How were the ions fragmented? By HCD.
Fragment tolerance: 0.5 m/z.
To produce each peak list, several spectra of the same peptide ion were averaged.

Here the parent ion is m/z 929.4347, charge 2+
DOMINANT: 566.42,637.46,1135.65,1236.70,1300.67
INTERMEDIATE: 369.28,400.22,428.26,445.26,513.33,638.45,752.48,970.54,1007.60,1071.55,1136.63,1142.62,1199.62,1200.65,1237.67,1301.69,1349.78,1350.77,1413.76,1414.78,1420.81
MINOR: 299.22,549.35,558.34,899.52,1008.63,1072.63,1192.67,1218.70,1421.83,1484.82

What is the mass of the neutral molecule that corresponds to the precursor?
That works out to 1856.855 Da: (m/z − 1.00728) × 2.

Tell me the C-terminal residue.
Arginine, symbol R.

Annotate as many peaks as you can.
- 428.26: b5-17
- 445.26: b5
- 549.35: y4-17
- 558.34: b6
- 566.42: y4
- 637.46: y5
- 638.45: y5 isotope
- 752.48: y6
- 899.52: y7
- 970.54: y8
- 1071.55: y9
- 1072.63: y9 isotope
- 1142.62: y10
- 1199.62: y11
- 1200.65: y11 isotope
- 1300.67: y12
- 1301.69: y12 isotope
- 1413.76: y13
- 1414.78: y13 isotope
- 1484.82: y14

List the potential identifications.
GANMAITGATAM(ox)DAPFFR [high]

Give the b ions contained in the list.
b5 and b6.

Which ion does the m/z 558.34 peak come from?
The ion b6 gives the peak at m/z 558.34; it corresponds to the first 6 residues (GANMAI), charge 1+.

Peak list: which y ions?
y4, y5, y6, y7, y8, y9, y10, y11, y12, y13 and y14.